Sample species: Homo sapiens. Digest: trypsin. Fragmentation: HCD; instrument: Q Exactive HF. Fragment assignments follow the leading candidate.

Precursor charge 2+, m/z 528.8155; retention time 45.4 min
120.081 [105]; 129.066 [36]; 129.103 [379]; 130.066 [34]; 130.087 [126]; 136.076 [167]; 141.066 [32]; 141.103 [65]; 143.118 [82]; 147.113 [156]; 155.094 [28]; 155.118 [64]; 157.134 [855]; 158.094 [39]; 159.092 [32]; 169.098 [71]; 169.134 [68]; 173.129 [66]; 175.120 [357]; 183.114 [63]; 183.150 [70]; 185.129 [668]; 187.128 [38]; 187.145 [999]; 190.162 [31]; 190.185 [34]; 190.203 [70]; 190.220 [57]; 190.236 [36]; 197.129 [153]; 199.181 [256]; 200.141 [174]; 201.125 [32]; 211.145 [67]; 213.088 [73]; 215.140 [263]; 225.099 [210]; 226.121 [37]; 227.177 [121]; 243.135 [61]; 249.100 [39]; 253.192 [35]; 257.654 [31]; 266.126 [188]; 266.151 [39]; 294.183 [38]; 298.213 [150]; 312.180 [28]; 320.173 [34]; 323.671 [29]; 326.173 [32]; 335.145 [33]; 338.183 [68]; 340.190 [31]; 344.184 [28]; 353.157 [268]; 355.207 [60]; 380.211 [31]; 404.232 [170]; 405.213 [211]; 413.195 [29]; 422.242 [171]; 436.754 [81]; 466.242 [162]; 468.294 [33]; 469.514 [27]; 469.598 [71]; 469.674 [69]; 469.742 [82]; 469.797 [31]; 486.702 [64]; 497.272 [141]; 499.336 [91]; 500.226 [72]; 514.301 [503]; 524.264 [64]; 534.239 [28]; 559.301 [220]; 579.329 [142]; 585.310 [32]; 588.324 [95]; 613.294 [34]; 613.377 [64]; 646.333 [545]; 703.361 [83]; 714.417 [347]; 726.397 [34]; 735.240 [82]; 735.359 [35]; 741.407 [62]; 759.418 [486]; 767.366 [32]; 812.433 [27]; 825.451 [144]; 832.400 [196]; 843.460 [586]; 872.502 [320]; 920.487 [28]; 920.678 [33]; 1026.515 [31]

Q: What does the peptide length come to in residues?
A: Residues: 9.

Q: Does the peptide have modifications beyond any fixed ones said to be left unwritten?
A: No reportable modification.

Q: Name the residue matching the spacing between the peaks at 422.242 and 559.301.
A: The difference is 137.059, which corresponds to histidine (H), residue mass 137.059.

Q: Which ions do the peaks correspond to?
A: y1 +K at 147.113, y2 +F at 294.183, y3 +Q at 422.242, y4 +H at 559.301, y5 +S at 646.333, y5^2 at 323.671, y6 +L at 759.418, y6^2 at 380.211, y7 +L at 872.502, y7^2 at 436.754, b2 +AL at 185.129, b3 +L at 298.213, y1-H2O at 129.103, y1-NH3 at 130.087, y3-H2O at 404.232, y3-NH3 at 405.213, y6-H2O at 741.407, a2 at 157.134, int LSH-H2O at 320.173, int SHQ-H2O at 335.145, int LSH at 338.183, int SHQ at 353.157, int HQF at 413.195, int LSHQ at 466.242, int SHQF at 500.226, F immonium at 120.081

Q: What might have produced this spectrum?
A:
- ALLLSHQFK [0.99]
Probable second peptide in the scan: TLETVPLER/2 at m/z 529.30, with y1 at 175.120, b2 at 215.140, b3 at 344.184, y4 at 514.301, y6 at 714.417, y7 at 843.460